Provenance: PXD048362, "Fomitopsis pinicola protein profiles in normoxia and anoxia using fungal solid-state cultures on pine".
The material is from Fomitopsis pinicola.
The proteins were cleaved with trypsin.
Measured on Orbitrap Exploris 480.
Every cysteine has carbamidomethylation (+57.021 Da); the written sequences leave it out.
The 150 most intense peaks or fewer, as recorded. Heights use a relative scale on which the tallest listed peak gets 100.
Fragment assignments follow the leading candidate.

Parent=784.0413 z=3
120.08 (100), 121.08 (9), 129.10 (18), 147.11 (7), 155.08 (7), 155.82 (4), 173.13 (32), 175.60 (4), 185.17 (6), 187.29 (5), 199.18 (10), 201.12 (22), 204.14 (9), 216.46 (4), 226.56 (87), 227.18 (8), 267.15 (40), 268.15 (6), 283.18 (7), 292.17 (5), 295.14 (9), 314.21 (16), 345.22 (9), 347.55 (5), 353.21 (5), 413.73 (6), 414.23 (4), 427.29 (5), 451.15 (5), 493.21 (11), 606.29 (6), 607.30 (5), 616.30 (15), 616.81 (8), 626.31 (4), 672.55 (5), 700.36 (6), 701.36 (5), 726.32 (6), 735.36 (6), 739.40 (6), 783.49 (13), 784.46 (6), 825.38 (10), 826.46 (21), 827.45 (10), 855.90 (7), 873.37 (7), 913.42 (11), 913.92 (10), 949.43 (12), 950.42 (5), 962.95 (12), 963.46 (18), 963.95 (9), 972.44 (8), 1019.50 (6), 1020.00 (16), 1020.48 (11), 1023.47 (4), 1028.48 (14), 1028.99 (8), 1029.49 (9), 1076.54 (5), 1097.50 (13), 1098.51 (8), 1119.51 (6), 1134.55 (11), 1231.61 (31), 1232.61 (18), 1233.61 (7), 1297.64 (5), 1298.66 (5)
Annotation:
ion	m/z
immonium F	120.08
immonium F M+1	121.08
y1-H2O	129.10
y1	147.11
y2	204.14
a2	267.15
a2 M+1	268.15
int. PGK	283.18
b2	295.14
int. GDDY	451.15
y4	493.21
y5	606.29
y11²⁺	616.30
y11²⁺ M+1	616.81
int. PGKDEV	626.31
b7	873.37
y8	949.43
y8 M+1	950.42
y18²⁺	1028.48
b9	1119.51
y10	1134.55
y11	1231.61
y11 M+1	1232.61
y11 M+2	1233.61
Matches:
1. FFGDDYKFVPGKDEVICEGK 0.90
Modifications: only the fixed ones | Chemical formula: C108H156N24O33S | Matched intensity: 42% | Bond coverage: 9 of 19 | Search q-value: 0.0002